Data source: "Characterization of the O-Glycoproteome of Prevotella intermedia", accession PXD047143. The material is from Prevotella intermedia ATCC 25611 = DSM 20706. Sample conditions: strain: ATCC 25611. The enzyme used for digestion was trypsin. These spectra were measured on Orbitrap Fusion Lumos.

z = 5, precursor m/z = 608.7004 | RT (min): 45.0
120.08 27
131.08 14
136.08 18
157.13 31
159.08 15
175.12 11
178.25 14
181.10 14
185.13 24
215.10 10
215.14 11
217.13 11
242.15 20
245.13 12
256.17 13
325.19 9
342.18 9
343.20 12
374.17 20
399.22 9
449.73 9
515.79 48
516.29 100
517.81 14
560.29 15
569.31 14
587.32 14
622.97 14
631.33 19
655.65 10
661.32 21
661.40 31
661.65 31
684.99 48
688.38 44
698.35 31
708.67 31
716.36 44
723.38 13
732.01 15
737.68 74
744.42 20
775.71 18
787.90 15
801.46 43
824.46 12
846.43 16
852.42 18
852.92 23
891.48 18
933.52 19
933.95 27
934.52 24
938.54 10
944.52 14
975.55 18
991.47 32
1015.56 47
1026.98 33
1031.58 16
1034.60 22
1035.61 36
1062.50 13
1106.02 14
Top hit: QLTPFEISAADYEENRHFFLAHTFR
Estimated confidence: very strong, 99%
Next best: none
Chemical formula: C140H199N37O40
Error: -0.6 ppm
Residues whose order the peaks leave open: Q1-L2, P4-F5, N15-F18, H22-F24
Assignments:
y1: 175.12
y4: 560.29
y5: 631.33
y6: 744.42
y7: 891.48
y11++: 723.38
y12++: 787.90
y13++: 852.42
y14++: 933.95
y14+++: 622.97
y15++: 991.47
y15+++: 661.32
y16++: 1026.98
y16+++: 684.99
y17++: 1062.50
y17+++: 708.67
y18++: 1106.02
y18+++: 737.68
b2: 242.15
b3: 343.20
b5: 587.32
b6: 716.36
b3-H2O: 325.19
b5-H2O: 569.31
b6-H2O: 698.35
internal SA-CO: 131.08
internal LA-CO: 157.13
internal SA: 159.08
internal LA: 185.13
internal LT: 215.14
internal PF-CO: 217.13
internal PF: 245.13
internal PFE: 374.17
imm. F: 120.08
imm. Y: 136.08
y15+++ isotope: 661.65
y13++ isotope: 852.92